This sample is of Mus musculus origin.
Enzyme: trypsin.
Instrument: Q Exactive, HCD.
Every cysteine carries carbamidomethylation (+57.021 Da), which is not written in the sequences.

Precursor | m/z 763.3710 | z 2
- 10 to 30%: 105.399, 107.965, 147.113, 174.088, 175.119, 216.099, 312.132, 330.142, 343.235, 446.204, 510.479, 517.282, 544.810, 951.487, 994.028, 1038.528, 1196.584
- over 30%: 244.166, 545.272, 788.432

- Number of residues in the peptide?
  Number of residues: 14.

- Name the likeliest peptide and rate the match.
  - NSQSASYPQGYVPK (confidence 99%)

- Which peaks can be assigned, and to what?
  y1 147.113; a2 174.088; int(SQ) 216.099; y2 244.166; b3-H2O 312.132; b3 330.142; y3 343.235; int(YPQG) 446.204; int(PQGYV) 545.272; y7 788.432; y9 1038.528

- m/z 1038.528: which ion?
  For m/z 1038.528, the assignment is y9: the last 9 residues (SYPQGYVPK), charge 1+.

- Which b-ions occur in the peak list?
  b3.

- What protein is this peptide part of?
  Large ribosomal subunit protein bL21m (Mrpl21, Q9D1N9), residues 44 to 57.

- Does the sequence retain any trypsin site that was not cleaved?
  No missed cleavages.